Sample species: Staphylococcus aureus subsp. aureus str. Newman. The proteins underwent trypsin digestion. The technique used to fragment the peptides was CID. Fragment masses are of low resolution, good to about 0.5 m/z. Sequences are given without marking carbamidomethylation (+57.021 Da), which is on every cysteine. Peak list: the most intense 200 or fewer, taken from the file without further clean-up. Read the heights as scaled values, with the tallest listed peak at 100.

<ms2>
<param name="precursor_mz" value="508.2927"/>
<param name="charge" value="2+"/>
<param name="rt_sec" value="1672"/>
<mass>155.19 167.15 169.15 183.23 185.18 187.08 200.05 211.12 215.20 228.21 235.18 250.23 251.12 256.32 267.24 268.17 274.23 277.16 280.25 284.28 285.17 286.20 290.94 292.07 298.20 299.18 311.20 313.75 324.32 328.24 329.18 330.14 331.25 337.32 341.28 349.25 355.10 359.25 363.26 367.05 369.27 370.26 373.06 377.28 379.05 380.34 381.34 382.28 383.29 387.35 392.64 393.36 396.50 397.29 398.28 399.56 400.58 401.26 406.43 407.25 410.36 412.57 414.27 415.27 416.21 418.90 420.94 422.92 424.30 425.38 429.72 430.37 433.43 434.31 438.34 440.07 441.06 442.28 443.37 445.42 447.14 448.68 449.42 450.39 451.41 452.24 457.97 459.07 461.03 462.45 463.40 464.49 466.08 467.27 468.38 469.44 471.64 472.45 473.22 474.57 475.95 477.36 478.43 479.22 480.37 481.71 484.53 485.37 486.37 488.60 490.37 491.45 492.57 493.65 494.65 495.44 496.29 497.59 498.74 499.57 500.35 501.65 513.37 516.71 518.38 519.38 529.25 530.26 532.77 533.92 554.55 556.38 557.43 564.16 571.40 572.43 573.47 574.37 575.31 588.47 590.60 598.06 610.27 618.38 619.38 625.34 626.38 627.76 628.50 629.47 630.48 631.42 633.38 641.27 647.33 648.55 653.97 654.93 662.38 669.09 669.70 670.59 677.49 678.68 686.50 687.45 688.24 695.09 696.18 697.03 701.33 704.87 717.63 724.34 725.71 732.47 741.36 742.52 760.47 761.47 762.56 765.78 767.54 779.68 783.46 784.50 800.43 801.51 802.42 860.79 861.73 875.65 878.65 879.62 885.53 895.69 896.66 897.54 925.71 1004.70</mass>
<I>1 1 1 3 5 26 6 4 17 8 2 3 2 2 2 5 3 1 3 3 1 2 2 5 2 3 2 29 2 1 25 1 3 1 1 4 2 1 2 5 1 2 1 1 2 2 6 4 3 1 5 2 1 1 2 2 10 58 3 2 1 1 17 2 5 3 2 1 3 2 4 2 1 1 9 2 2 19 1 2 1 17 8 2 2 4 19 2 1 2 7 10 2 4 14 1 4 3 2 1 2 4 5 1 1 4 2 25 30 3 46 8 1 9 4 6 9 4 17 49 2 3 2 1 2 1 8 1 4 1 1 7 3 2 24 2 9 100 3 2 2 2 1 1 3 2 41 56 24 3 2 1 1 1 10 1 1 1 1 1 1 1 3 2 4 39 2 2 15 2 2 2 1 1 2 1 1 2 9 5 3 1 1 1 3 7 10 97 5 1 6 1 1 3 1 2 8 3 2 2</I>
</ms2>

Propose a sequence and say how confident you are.
#1 TLNIAPNHK[+8.0142] | 99%

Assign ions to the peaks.
y5 = 574.37, y7 = 801.51, y7^2 = 401.26, p-18^2 = 499.57, y6 = 687.45, a2 = 187.08, a5 or y4-18 = 485.37, b3 = 329.18, y8^2 = 457.97, b4 = 442.28, a4 = 414.27, b2 = 215.20, b5-17 = 496.29, y7-17 = 784.50, b5-18 = 495.44, y7+i = 802.42, b4-18 = 424.30, y2-18 = 274.23, y5+i = 575.31, b5 = 513.37, b4+i = 443.37

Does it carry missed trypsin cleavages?
None present.

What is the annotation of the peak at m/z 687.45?
m/z 687.45 = y6; the last 6 residues (IAPNHK), charge 1+.

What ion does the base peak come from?
The ion y5 gives the peak at m/z 574.37; it corresponds to the last 5 residues (APNHK), charge 1+.